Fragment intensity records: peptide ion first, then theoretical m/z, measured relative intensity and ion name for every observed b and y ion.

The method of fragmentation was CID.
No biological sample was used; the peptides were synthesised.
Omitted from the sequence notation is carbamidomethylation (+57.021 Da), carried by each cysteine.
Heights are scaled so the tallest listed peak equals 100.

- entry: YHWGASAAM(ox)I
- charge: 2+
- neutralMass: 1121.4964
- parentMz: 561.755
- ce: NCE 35
M/Z|Intensity|annotation
279.137|14|y(2)
301.130|8|b(2)
350.174|6|y(3)
387.172|4|b(7)²⁺
421.212|4|y(4)
422.690|8|b(8)²⁺
487.209|43|b(3)
496.208|100|b(9)²⁺
508.244|8|y(5)
544.230|35|b(4)
615.267|8|b(5)
702.299|8|b(6)
773.337|10|b(7)
822.381|8|y(8)
844.374|33|b(8)
991.409|14|b(9)

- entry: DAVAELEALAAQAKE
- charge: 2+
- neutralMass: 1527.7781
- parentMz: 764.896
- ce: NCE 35
M/Z|Intensity|annotation
276.155|11|y(2)
286.140|4|b(3)
347.193|14|y(3)
357.177|3|b(4)
475.251|29|y(4)
486.219|8|b(5)
546.288|63|y(5)
599.304|16|b(6)
617.325|49|y(6)
691.370|100|b(14)²⁺
728.346|18|b(7)
730.409|18|y(7)
799.383|28|b(8)
801.446|18|y(8)
912.467|76|b(9)
930.489|15|y(9)
983.504|87|b(10)
1043.573|9|y(10)
1054.542|66|b(11)
1172.616|6|y(11)
1182.600|16|b(12)
1243.653|7|y(12)
1253.637|77|b(13)
1381.732|6|b(14)

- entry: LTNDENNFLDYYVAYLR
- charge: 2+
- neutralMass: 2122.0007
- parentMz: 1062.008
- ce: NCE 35
M/Z|Intensity|annotation
444.209|4|b(4)
451.266|31|y(3)
522.303|66|y(4)
573.251|6|b(5)
588.308|2|y(9)²⁺
621.372|49|y(5)
687.294|7|b(6)
718.864|2|y(11)²⁺
784.435|84|y(6)
801.337|9|b(7)
840.407|2|y(13)²⁺
897.920|8|y(14)²⁺
947.499|79|y(7)
948.406|32|b(8)
954.942|13|y(15)²⁺
1005.466|7|y(16)²⁺
1175.609|100|y(9)
1176.517|46|b(10)
1322.678|67|y(10)
1339.580|13|b(11)
1436.721|32|y(11)
1502.643|9|b(12)
1550.764|32|y(12)
1601.712|19|b(13)
1672.749|13|b(14)
1679.806|11|y(13)
1794.833|6|y(14)
1835.812|8|b(15)
1948.896|5|b(16)

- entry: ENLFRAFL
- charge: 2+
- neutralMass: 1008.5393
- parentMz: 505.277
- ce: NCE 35
M/Z|Intensity|annotation
244.093|11|b(2)
279.170|37|y(2)
330.677|1|b(5)²⁺
350.207|16|y(3)
357.177|31|b(3)
366.195|2|b(6)²⁺
383.734|18|y(6)²⁺
439.730|100|b(7)²⁺
440.756|38|y(7)²⁺
653.377|49|y(5)
660.346|6|b(5)
731.383|13|b(6)
766.461|27|y(6)
878.452|39|b(7)

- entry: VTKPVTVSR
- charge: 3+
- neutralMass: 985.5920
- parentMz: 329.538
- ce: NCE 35
M/Z|Intensity|annotation
175.119|11|y(1)
181.113|7|y(3)²⁺
201.123|20|b(2)
231.637|11|y(4)²⁺
262.151|31|y(2)
263.173|15|b(5)²⁺
281.171|2|y(5)²⁺
313.697|30|b(6)²⁺
361.219|52|y(3)
363.231|6|b(7)²⁺
393.745|78|y(7)²⁺
406.747|6|b(8)²⁺
426.271|7|b(4)
444.269|100|y(8)²⁺
462.267|20|y(4)
525.340|7|b(5)
626.387|6|b(6)
658.388|13|y(6)

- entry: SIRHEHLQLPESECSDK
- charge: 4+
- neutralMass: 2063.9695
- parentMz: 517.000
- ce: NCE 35
M/Z|Intensity|annotation
255.105|4|y(4)²⁺
262.140|1|y(2)
319.626|3|y(5)²⁺
334.514|3|b(8)³⁺
349.172|6|y(3)
363.142|23|y(6)²⁺
372.209|7|b(9)³⁺
380.696|2|b(6)²⁺
404.560|8|b(10)³⁺
437.238|2|b(7)²⁺
447.574|47|b(11)³⁺
476.190|26|y(8)²⁺
501.267|20|b(8)²⁺
509.202|27|y(4)
519.599|1|b(13)³⁺
557.809|100|b(9)²⁺
572.942|4|b(14)³⁺
638.245|8|y(5)
640.295|3|b(16)³⁺
670.857|46|b(11)²⁺
714.373|9|b(12)²⁺
725.277|21|y(6)
778.894|6|b(13)²⁺
854.320|2|y(7)
951.372|2|y(8)